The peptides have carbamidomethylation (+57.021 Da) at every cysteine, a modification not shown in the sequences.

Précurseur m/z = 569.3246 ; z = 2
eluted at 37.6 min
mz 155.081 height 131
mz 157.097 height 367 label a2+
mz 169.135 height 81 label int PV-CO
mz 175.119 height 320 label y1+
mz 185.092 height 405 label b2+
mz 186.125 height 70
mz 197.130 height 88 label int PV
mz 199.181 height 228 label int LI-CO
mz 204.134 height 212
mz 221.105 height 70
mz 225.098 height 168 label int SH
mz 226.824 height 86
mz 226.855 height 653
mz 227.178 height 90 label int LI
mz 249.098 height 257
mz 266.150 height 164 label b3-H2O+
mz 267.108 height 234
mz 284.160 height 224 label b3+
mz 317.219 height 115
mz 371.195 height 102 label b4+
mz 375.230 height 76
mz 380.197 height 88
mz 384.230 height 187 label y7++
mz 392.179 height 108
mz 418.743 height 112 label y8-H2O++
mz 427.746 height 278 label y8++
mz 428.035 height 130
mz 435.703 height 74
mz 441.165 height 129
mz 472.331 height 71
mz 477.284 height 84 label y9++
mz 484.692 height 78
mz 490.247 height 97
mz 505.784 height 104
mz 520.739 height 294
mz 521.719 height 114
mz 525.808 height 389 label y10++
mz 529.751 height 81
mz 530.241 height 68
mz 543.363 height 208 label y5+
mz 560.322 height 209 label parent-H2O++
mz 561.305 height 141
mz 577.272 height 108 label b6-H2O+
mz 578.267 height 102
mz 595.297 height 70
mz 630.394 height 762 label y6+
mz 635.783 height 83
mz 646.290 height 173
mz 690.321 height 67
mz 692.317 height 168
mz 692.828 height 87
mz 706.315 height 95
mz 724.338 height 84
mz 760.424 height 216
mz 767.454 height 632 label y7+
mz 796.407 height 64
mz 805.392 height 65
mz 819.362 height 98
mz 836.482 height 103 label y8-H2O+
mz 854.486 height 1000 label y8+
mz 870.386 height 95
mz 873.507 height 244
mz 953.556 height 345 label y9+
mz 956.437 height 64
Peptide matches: {"SPVSHSALIAR": 0.99}
Formula: C49H84N16O15; Protein: PEP-dependent dihydroxyacetone kinase, phosphoryl donor subunit DhaM (dhaM, P37349); Protein positions: 426-436; Species: Escherichia coli; Peptide ends: one end was not made by the enzyme; Residues whose order the peaks leave open: A7-A10

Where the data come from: Organism(s): Escherichia coli. Sample conditions: material: cells. The enzyme used for digestion was trypsin. Fragmentation technique: HCD.